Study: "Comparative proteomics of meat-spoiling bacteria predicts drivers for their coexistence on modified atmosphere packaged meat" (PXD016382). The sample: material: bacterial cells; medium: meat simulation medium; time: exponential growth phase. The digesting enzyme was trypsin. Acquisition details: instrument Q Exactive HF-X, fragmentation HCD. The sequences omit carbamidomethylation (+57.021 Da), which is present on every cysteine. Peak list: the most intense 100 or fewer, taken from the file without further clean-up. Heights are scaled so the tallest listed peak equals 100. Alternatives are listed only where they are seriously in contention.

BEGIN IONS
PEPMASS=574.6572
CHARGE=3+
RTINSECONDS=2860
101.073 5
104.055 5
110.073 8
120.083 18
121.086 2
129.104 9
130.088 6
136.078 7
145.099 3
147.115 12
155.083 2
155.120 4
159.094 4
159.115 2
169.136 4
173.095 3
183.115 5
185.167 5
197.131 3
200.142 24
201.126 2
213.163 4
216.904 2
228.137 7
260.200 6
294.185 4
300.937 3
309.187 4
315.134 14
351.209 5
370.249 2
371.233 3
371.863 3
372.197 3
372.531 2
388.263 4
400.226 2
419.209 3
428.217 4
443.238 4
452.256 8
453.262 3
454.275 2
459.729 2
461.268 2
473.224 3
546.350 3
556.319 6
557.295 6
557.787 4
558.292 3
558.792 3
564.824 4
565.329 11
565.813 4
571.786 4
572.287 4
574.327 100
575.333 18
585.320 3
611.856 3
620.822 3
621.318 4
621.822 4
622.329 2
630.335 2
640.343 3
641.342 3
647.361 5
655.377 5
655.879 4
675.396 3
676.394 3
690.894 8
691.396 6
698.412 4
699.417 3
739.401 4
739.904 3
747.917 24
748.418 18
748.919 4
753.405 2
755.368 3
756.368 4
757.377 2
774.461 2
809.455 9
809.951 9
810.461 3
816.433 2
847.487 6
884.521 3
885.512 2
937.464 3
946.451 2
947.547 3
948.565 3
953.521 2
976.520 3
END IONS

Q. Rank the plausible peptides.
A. NLNASLRPYQITGFK (firm)

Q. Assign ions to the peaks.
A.
101.07 → Imm-Q
120.08 → Imm-F
121.09 → Imm-F iso1
129.10 → y1-H2O
130.09 → y1-NH3
136.08 → Imm-Y
147.12 → y1
200.14 → a2
228.14 → b2
294.19 → y2
351.21 → y3
400.23 → internal QITG
452.26 → y4
453.26 → y4 iso1
611.86 → y10++
655.38 → y11++
655.88 → y11++ iso1
675.40 → y6-H2O
690.89 → y12++
691.40 → y12++ iso1
739.40 → y13-NH3++
739.90 → y13-NH3++ iso1
747.92 → y13++
748.42 → y13++ iso1
748.92 → y13++ iso2
953.52 → y8

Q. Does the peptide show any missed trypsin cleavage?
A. There are none.

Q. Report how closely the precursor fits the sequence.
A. Theory gives m/z 574.6493; the error is then +13.8 ppm.